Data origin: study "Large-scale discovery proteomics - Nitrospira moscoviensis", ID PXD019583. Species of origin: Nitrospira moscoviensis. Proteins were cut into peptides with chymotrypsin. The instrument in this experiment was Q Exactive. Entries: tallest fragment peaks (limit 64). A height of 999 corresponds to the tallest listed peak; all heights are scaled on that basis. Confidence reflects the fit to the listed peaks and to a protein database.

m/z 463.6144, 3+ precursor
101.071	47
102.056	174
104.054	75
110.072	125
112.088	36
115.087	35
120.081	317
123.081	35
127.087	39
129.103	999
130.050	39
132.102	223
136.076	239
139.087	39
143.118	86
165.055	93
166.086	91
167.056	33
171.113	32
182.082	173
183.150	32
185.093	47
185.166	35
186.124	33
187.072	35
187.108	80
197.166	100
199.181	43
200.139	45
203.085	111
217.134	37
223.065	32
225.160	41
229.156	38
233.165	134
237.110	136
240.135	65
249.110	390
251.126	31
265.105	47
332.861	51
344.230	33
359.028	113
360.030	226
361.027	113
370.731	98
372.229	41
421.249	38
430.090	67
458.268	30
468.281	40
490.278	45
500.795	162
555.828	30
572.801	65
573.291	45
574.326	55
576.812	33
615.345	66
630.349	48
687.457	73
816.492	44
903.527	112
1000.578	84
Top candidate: KLFPSESKRAIL (99%)
Modified residues: none | Chemical formula: C64H109N17O17 | Theoretical neutral mass: 1387.8187 Da | Share of listed intensity explained: 23% | Bonds covered: 6 of 11 | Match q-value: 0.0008 | From protein: Putative Surface antigen D15 (NITMOv2_0725, A0A0K2G862) | Location: 263-274 | Measured neutral mass: 1387.821 Da | Termini: one end was not made by the enzyme
Annotated peaks: {"immonium F": 120.081, "y1": 132.102, "immonium E": 102.056, "y9++": 500.795, "y8": 903.527, "y9": 1000.578, "y6": 687.457, "y10++": 574.326, "y7": 816.492, "b2-NH3": 225.160, "b3-NH3": 372.229, "immonium R-NH3": 112.088, "y6++": 344.230, "b3-H2O++": 186.124}